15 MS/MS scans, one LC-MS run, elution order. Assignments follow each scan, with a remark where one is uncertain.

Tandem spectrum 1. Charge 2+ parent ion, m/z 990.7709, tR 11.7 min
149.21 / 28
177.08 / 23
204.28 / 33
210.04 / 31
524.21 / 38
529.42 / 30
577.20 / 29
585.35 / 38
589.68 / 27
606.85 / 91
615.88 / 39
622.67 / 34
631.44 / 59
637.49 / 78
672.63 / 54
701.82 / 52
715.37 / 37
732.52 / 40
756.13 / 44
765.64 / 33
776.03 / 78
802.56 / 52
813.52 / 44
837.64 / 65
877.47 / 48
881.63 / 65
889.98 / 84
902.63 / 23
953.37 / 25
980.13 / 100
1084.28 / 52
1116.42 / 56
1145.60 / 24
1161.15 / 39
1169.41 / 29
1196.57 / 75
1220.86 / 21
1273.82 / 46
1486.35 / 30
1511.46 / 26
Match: no reliable match

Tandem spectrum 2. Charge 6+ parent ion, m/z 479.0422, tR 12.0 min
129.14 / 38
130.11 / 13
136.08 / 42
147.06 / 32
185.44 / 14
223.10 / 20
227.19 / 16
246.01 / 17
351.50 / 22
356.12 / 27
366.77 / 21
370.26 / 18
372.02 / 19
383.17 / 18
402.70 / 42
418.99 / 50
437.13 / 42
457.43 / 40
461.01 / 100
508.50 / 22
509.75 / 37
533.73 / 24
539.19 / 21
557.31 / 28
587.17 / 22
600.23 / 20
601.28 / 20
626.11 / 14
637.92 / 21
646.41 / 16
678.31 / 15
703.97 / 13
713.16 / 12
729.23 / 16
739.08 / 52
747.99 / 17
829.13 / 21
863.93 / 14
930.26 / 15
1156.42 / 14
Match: unknown

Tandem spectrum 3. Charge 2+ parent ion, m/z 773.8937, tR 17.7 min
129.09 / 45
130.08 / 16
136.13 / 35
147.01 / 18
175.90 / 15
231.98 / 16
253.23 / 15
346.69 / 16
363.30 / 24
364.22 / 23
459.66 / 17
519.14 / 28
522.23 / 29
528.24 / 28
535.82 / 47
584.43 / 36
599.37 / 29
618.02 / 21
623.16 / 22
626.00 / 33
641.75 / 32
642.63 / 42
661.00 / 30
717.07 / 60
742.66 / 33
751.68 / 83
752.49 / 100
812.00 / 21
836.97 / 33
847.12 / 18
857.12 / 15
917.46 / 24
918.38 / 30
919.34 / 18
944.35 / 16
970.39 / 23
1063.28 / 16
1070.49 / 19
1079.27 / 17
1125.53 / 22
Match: no confident match

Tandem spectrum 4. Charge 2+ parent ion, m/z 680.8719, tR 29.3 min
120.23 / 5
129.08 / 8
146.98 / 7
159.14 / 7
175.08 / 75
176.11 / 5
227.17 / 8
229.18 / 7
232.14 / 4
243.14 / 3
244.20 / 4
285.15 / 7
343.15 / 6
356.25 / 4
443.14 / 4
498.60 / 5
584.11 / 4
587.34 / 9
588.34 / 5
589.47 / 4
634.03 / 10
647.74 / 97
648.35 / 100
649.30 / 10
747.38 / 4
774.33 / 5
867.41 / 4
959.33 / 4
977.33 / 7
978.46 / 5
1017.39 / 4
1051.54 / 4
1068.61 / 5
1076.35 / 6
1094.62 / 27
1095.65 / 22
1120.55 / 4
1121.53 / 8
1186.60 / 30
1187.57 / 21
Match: no peptide assigned

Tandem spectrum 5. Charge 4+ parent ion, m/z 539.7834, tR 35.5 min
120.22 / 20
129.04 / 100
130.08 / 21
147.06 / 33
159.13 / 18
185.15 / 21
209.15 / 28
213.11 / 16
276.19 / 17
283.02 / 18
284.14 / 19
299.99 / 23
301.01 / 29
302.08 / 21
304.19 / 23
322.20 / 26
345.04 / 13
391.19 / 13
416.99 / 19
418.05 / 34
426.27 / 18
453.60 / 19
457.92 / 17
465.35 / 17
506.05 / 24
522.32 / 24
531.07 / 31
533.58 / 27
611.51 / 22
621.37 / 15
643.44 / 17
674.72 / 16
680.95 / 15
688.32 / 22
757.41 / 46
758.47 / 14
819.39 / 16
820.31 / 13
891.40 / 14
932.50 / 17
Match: unassigned

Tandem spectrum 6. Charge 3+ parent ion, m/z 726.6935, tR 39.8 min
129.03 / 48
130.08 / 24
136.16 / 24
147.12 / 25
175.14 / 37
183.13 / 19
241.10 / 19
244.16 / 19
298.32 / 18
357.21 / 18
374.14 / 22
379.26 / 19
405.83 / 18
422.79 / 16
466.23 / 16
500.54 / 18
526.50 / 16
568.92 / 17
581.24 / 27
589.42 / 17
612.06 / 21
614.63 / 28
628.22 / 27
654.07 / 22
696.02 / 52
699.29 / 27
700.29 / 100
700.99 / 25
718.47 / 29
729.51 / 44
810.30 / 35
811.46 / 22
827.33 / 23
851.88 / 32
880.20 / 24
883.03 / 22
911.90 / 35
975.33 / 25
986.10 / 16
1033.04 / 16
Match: unassigned

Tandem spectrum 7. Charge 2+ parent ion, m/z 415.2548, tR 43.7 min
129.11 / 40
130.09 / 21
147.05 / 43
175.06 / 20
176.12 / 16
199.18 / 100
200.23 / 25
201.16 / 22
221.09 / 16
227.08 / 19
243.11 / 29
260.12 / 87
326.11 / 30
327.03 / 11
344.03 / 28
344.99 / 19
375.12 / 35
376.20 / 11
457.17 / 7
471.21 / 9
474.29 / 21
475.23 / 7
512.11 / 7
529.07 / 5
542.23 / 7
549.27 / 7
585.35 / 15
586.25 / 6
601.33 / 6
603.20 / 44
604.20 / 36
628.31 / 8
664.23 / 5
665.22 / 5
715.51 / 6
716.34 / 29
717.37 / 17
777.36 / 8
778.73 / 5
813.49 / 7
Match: LLEVDLK
Conf.: 85%
Next best: IIVDELK, probability 10%
More than one sequence is compatible with the scan.
Explained intensity: 61% | Bonds covered: 6 of 6 | Order not shown by the fragments: none
Ions assigned for the leading candidate:
| m/z | ion |
|---|---|
| 147.05 | y1 +K |
| 260.12 | y2 +L |
| 375.12 | y3 +D |
| 474.29 | y4 +V |
| 603.20 | y5 +E |
| 716.34 | y6 +L |
| 227.08 | b2 +LL |
| 129.11 | y1-H2O |
| 243.11 | y2-NH3 |
| 457.17 | y4-NH3 |
| 585.35 | y5-H2O |
| 199.18 | a2 |
| 542.23 | a5 |
| 376.20 | y3 isotope |
| 475.23 | y4 isotope |
| 717.37 | y6 isotope |

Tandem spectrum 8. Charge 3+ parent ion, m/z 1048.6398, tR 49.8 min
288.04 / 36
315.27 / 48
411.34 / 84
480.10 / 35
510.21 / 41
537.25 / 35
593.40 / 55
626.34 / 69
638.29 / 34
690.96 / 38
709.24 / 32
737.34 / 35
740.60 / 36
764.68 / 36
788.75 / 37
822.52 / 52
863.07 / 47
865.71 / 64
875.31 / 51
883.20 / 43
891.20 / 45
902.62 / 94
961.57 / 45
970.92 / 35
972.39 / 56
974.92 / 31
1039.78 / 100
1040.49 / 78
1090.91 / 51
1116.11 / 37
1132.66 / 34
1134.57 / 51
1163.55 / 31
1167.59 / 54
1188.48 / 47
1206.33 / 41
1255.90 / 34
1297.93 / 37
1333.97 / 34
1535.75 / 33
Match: unidentified

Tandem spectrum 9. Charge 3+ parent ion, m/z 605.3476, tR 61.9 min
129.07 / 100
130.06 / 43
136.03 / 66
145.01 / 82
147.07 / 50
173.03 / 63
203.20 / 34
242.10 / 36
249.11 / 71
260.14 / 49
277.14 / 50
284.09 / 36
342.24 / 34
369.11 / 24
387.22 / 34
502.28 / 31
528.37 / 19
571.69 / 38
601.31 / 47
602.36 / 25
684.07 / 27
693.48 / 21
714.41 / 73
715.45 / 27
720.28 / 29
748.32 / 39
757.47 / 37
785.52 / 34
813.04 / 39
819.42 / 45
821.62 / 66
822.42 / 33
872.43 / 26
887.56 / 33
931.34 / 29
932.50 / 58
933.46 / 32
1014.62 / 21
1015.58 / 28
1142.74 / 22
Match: no peptide assigned

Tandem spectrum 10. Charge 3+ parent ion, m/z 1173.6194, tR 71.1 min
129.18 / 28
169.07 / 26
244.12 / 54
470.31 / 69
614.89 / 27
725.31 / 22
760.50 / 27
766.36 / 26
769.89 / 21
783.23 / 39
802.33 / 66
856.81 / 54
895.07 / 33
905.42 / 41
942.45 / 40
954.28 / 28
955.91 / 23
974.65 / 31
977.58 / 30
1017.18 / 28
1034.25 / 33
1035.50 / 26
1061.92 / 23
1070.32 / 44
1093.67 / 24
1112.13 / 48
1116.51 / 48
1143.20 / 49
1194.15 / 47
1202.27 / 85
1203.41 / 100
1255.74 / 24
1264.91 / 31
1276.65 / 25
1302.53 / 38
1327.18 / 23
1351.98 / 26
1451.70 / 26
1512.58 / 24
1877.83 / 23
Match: no peptide assigned

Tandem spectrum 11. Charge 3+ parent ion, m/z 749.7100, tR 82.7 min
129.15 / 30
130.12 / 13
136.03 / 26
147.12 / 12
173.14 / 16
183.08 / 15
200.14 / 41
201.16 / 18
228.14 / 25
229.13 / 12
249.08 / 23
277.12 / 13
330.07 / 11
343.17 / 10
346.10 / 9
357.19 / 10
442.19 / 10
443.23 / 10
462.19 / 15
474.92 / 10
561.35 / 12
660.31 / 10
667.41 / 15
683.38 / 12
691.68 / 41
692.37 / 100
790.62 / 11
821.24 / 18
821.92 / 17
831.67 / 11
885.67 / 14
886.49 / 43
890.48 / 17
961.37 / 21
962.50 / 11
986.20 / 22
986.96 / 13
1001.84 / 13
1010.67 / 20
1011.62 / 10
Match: NLDVMKEAQQEATEVVSEVK
Conf.: 99%
Next best: none
Explained intensity: 34% | Bonds covered: 9 of 19 | Order not shown by the fragments: N1-L2, M5-E11, T13-E14, S17-V19
Ions assigned:
| m/z | ion |
|---|---|
| 147.12 | y1 +K |
| 462.19 | y4 +SEV |
| 561.35 | y5 +V |
| 660.31 | y6 +V |
| 890.48 | y8 +TE |
| 961.37 | y9 +A |
| 1010.67 | y18++ |
| 228.14 | b2 +NL |
| 343.17 | b3 +D |
| 442.19 | b4 +V |
| 129.15 | y1-H2O |
| 357.19 | y3-H2O |
| 683.38 | b6-H2O |
| 200.14 | a2 |
| 962.50 | y9 isotope |

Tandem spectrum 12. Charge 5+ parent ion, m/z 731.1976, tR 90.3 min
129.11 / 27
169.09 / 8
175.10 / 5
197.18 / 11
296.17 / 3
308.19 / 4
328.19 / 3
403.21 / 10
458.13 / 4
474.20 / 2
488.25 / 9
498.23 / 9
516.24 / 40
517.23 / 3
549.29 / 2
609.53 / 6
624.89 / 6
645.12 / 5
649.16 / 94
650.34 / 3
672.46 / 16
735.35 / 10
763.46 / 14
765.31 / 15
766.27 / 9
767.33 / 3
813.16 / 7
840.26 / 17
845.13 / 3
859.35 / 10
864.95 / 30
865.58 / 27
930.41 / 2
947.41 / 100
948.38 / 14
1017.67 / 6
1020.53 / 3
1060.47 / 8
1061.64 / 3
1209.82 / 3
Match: not identified

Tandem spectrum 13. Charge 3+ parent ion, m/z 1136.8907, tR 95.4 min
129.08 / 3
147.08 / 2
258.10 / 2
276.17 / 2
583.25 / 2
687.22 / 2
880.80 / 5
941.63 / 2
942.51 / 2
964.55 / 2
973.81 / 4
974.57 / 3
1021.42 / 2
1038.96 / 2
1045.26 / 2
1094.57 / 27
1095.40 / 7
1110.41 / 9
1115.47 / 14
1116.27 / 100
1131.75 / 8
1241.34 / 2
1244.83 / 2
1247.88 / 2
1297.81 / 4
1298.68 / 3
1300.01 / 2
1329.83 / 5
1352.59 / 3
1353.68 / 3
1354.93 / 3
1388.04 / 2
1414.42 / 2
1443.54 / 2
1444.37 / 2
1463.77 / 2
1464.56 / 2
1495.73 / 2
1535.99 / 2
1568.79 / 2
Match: no reliable match

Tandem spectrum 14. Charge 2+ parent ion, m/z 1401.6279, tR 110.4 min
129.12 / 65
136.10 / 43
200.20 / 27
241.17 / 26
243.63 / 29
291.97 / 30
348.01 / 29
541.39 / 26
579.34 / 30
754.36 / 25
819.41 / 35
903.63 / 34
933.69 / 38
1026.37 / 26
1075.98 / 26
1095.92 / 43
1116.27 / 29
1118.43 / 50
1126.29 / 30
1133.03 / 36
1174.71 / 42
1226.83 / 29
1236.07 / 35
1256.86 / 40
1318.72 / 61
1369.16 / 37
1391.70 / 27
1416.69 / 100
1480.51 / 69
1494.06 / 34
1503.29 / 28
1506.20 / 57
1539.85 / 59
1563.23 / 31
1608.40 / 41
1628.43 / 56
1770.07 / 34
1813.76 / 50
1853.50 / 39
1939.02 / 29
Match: no confident match

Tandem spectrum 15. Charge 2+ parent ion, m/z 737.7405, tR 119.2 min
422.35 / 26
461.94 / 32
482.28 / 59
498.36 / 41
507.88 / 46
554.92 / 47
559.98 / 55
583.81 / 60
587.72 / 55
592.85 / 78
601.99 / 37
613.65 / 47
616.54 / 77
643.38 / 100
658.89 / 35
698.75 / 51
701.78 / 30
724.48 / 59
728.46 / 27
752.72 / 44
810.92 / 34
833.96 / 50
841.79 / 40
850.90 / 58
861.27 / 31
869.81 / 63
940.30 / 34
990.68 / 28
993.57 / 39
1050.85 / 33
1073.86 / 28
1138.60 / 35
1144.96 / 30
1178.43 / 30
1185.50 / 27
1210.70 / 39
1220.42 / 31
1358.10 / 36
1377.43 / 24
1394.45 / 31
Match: no reliable match

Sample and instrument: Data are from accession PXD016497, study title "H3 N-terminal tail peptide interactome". Organism of origin: Xenopus laevis. Experimental condition: material: egg extract; extract: biotinylated H3.3 N-terminal tail peptide pull-down, streptavidin beads. Proteolysis was carried out with trypsin. These are HCD spectra acquired on Orbitrap Fusion. Fragment m/z values are accurate only to about 0.5.